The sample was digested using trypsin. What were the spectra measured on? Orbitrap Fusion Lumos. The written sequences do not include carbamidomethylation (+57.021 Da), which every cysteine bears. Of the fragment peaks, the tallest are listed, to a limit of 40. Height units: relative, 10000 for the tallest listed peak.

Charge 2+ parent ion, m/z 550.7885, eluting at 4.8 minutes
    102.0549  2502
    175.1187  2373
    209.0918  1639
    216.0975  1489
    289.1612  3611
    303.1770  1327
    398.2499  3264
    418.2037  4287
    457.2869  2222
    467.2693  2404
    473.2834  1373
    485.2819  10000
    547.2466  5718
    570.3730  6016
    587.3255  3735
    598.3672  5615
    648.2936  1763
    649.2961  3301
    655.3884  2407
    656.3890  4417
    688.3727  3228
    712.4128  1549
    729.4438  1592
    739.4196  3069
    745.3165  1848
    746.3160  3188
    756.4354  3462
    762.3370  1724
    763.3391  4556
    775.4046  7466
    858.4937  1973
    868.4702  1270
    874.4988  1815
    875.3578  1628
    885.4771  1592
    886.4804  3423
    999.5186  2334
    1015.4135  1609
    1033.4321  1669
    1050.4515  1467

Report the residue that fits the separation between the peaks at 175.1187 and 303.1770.
The residue mass of glutamine (Q) is 128.0586, which matches the gap of 128.0583.

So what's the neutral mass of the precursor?
1099.562 Da, i.e. (m/z − 1.00728) × 2.

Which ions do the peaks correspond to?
{"y1": 175.1187, "y2": 303.1770, "y4": 473.2834, "y5": 587.3255, "y6": 688.3727, "y7": 775.4046, "b2-H2O": 209.0918, "a1": 102.0549}

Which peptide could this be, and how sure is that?
- EPVSTNAVQR (prob. 99%)

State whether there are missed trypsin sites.
No missed cleavages.

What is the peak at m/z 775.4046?
Peak at m/z 775.4046, assigned y7: the last 7 residues (STNAVQR), charge 1+.